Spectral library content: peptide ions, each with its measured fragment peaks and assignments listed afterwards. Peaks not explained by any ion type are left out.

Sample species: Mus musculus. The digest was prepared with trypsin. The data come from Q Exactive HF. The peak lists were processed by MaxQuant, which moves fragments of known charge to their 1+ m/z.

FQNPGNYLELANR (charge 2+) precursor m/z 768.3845
155.08	1	internal PG
157.13	2	internal LA-CO
172.07	2	internal GN
175.12	14	y1
185.13	2	internal LA
243.11	7	internal QN
259.11	16	b2-NH3
269.12	2	internal NPG
276.13	43	b2
360.20	5	y3
373.15	5	b3-NH3
390.18	15	b3
473.28	5	y4
573.80	15	y10^2+
602.33	5	y5
630.82	2	y11^2+
715.41	11	y6
878.47	16	y7
992.51	8	y8
1031.53	3	y9-H2O
1146.59	100	y10
1243.61	4	y11-NH3
1260.63	42	y11
Match probability: 99%

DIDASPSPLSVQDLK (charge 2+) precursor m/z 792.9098
185.09	3	internal SP
187.07	4	internal DA
201.12	42	a2
229.12	22	b2
256.09	4	internal DAS-H2O
260.20	5	y2
274.10	7	internal DAS
344.14	29	b3
415.18	17	b4
899.52	26	y8
986.55	5	y9
1083.60	100	y10
1170.64	8	y11
Match probability: 99%